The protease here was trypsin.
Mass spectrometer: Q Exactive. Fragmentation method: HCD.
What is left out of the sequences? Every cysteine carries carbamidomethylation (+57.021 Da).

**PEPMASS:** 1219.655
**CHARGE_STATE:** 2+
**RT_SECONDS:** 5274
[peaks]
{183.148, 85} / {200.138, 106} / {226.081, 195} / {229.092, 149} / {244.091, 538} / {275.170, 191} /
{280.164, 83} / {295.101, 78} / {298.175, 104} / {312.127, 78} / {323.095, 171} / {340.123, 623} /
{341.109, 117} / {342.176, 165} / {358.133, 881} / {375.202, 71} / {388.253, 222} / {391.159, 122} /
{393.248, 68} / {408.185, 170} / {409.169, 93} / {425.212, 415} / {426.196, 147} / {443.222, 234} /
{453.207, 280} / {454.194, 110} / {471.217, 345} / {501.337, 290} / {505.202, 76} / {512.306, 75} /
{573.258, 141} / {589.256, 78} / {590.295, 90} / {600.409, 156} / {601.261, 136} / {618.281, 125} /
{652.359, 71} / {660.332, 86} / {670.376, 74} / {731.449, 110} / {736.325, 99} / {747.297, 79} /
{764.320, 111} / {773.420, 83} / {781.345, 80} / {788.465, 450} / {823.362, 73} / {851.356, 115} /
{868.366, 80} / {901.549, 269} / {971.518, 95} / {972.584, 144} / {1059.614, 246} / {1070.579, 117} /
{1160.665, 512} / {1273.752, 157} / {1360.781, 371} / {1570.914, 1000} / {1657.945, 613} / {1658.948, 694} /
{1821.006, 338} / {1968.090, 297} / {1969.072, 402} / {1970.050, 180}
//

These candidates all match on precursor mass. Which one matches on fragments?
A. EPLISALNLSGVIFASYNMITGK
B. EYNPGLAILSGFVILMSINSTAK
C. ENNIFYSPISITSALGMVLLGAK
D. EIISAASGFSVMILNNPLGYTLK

The answer is ENNIFYSPISITSALGMVLLGAK, option C.

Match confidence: secure
Labelled peaks: 200.138: y2-H2O | 226.081: b2-H2O | 229.092: int NN | 244.091: b2 | 275.170: y3 | 280.164: int SPI-H2O | 298.175: int SPI | 340.123: b3-H2O | 341.109: b3-NH3 | 342.176: int NNI | 358.133: b3 | 375.202: int NIF | 388.253: y4 | 443.222: a4 | 453.207: b4-H2O | 454.194: b4-NH3 | 471.217: b4 | 501.337: y5 | 512.306: int PISIT | 600.409: y6 | 601.261: b5-NH3 | 618.281: b5 | 731.449: y7 | 764.320: b6-NH3 | 781.345: b6 | 788.465: y8 | 851.356: b7-NH3 | 901.549: y9 | 972.584: y10 | 1059.614: y11 | 1160.665: y12 | 1273.752: y13 | 1360.781: y14 | 1570.914: y16 | 1657.945: y17 | 1658.948: y17 isotope | 1821.006: y18 | 1968.090: y19